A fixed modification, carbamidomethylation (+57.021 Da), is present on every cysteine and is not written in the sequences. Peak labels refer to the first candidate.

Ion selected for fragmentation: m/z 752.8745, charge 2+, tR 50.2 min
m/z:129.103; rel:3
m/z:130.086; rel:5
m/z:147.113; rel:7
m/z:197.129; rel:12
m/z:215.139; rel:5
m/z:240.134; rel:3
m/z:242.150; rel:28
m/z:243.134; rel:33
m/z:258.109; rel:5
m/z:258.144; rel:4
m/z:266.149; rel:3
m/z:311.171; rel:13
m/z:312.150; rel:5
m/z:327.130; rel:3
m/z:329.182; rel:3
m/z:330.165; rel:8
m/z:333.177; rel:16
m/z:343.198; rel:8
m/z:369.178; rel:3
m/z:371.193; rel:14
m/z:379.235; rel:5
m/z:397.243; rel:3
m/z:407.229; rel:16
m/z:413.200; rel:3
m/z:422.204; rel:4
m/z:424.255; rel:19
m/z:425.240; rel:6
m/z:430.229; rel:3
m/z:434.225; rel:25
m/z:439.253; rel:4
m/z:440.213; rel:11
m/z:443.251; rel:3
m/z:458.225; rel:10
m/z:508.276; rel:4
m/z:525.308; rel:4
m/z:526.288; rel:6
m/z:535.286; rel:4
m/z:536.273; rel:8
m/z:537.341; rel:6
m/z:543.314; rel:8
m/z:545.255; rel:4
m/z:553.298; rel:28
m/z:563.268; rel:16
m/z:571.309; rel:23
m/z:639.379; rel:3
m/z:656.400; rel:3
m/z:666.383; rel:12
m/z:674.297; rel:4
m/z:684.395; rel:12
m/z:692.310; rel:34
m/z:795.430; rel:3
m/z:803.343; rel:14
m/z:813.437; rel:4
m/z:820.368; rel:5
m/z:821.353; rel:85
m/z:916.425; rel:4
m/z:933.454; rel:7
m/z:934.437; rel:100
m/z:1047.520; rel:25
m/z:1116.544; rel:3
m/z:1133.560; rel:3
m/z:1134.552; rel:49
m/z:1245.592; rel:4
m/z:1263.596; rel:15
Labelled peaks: 147.11 -> y1 +K, 333.18 -> y3 +GQ[Deamidated], 434.23 -> y4 +T, 563.27 -> y5 +E, 692.31 -> y6 +E, 821.35 -> y7 +E, 934.44 -> y8 +I, 1047.52 -> y9 +L, 1134.55 -> y10 +S, 1263.60 -> y11 +E, 242.15 -> b3 +GAL, 371.19 -> b4 +E, 458.23 -> b5 +S, 571.31 -> b6 +L, 684.40 -> b7 +I, 813.44 -> b8 +E, 129.10 -> y1-H2O, 130.09 -> y1-NH3, 258.14 -> y2-H2O, 545.26 -> y5-H2O, 674.30 -> y6-H2O, 803.34 -> y7-H2O, 916.43 -> y8-H2O, 1116.54 -> y10-H2O, 1245.59 -> y11-H2O, 440.21 -> b5-H2O, 553.30 -> b6-H2O, 666.38 -> b7-H2O, 795.43 -> b8-H2O, 343.20 -> a4, 430.23 -> a5, 543.31 -> a6, 656.40 -> a7, 215.14 -> internal LE-CO, 243.13 -> internal LE, 330.17 -> internal LES, 443.25 -> internal LESL
Interpretation: GALESLIEEETGQ[Deamidated]K (confidence 99%)
Chemical formula: C63H105N15O27; Calculated mass: 1503.7304 Da; Intensity explained: 80%; Cleavages seen: 10 of 13; Source protein: Progonadoliberin-1 (GNRH1, P01148); Neutral mass: 1503.734 Da

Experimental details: The biological source of the sample is Homo sapiens. Cleaved with trypsin. These are HCD spectra.